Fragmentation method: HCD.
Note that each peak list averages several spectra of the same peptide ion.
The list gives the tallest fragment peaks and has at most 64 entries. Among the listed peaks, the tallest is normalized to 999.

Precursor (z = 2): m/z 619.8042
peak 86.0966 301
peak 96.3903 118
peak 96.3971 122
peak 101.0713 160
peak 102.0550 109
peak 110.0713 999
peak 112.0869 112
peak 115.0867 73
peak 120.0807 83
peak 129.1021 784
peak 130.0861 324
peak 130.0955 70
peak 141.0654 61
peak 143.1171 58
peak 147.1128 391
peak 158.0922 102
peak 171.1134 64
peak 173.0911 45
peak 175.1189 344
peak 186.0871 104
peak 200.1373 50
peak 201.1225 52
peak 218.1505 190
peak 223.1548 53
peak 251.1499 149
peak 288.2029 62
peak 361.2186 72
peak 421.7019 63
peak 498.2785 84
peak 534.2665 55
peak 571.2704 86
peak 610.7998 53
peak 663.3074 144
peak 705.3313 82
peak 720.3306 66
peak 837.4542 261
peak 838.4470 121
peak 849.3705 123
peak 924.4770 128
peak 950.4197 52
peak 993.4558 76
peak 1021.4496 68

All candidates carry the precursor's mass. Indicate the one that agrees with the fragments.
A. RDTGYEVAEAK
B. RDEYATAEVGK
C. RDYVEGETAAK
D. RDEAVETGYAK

Option C: RDYVEGETAAK.

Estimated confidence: 99%
Fragment annotation:
- immonium E, 102.0550
- immonium R-NH3, 112.0869
- y1-H2O, 129.1021
- y1-NH3, 130.0861
- y1, 147.1128
- y2-H2O, 200.1373
- y2-NH3, 201.1225
- y2, 218.1505
- b4, 534.2665
- p-H2O++, 610.7998
- b5, 663.3074
- y7, 705.3313
- b6, 720.3306
- b7, 849.3705
- b8, 950.4197
- a9, 993.4558
- b9, 1021.4496